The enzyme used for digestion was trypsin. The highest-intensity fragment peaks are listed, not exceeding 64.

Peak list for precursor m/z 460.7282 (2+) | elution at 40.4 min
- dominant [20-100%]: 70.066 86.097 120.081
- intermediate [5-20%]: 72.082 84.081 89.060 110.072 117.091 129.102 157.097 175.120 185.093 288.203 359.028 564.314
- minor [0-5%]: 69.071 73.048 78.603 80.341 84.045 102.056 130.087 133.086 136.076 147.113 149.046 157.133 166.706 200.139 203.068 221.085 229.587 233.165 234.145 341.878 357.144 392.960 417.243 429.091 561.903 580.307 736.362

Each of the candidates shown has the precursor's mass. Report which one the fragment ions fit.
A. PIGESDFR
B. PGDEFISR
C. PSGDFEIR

Option C.

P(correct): 0.98
Peak identities:
ion	m/z
y(1)	175.12
y(2)	288.20
y(3)	417.24
y(4)	564.31
y(6)	736.36
b(2)	185.09
b(4)	357.14
a(2)	157.10
immonium P	70.07
immonium E-H2O	84.05
immonium L/I	86.10
immonium E	102.06
immonium F	120.08